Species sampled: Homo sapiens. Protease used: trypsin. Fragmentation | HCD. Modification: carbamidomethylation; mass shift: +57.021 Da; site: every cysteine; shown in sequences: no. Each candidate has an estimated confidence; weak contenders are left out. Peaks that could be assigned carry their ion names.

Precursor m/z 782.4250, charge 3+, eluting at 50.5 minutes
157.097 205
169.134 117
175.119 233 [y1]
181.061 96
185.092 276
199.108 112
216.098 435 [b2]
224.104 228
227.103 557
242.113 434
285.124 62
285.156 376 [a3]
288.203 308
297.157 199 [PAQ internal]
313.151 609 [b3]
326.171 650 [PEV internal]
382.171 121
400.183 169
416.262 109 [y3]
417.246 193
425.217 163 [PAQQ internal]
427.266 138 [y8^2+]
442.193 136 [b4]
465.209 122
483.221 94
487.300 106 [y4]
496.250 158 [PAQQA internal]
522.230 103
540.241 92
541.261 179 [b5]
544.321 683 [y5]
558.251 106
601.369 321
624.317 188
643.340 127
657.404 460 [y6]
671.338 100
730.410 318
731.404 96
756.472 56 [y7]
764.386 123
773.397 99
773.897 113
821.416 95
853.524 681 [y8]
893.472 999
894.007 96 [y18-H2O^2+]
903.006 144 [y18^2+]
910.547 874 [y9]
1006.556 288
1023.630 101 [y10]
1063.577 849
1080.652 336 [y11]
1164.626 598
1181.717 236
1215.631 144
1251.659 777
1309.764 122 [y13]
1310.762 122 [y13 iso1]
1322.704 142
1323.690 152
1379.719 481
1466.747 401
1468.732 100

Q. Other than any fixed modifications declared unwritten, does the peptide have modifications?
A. No, none.

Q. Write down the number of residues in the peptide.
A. Residues: 23.

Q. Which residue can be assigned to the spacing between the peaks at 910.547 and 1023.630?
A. Gap of 113.083 observed, consistent with residue mass 113.084 for leucine or isoleucine (L/I).

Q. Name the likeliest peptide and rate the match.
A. SQPEVPAQQAQTGLGPVLGALQR (near certain)

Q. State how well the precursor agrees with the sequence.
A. Error +1.4 ppm vs. calculated m/z 782.4239.

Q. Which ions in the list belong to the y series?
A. y1, y3, y4, y5, y6, y7, y8, y9, y10, y11, y13 and y18.